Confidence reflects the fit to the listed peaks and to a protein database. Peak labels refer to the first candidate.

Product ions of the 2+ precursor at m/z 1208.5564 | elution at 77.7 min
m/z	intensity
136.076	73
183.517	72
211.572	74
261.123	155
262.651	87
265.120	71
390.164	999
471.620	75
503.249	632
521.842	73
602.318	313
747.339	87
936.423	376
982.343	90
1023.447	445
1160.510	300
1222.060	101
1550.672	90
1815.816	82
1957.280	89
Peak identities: y7 (936.423), y8 +S (1023.447), y9 +H (1160.510), y11^2+ +FW (747.339), y12 +G (1550.672), b2 +(+42.01)-FA (261.123), b3 +E (390.164), b4 +L (503.249), b5 +V (602.318), int(YT) (265.120), imm. Y (136.076)
Ranked matches:
1. (+42.01)-FAELVYTGFWHSPEC(+57.02)EFVR, fairly high
Mods: acetylation on the N-terminus and carbamidomethylation on C15 | Share of listed intensity explained: 83% | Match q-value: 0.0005 | Order not fixed by the main ion series: F1-A2, Y6-T7, F9-W10, P13-R19

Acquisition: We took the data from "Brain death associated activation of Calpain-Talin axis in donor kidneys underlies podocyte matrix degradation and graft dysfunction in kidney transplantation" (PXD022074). The sample comes from Homo sapiens. Sample details: run type: fraction series; material: kidney cortex biopsy, pooled; fraction: gel slice 14. The peptides come from proteins digested with trypsin. The peptides were measured on Q Exactive HF.